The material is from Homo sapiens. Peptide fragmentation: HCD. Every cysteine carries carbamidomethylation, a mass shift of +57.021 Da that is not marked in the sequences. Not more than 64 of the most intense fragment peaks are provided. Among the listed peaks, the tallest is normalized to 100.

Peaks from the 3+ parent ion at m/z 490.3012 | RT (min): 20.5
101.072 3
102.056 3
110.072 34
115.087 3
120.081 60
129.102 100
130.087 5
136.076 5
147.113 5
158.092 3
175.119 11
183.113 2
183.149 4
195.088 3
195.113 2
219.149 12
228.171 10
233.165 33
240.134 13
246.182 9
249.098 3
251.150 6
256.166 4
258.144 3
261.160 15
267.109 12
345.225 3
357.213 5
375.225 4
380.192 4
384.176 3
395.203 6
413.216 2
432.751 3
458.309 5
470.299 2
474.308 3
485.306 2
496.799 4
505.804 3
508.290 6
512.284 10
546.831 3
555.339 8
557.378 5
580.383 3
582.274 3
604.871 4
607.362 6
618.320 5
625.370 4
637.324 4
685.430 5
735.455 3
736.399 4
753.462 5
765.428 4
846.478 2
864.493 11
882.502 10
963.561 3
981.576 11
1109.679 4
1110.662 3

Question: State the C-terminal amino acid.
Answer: Valine, symbol V.

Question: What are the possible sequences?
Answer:
#1 LFVKVEKIHEKV	0.99

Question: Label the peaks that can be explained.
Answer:
120.081  imm(F)
110.072  imm(H)
233.165  a2
261.160  b2
240.134  internal EK-H2O
267.109  internal HE
981.576  y8
864.493  y7-H2O
882.502  y7
512.284  y4
228.171  y2-H2O
246.182  y2
555.339  y9^2
395.203  internal HEK
251.150  internal IH
508.290  internal EKIH
607.362  y5-H2O
357.213  y3-H2O
753.462  y6
375.225  y3
604.871  y10^2
380.192  internal IHE
1109.679  y9
625.370  y5
102.056  imm(E)
258.144  internal EK
735.455  y6-H2O
474.308  internal FVKV
432.751  y7-H2O^2
963.561  y8-H2O
249.098  internal HE-H2O
546.831  y9-NH3^2
485.306  internal KVEK
470.299  internal VEKI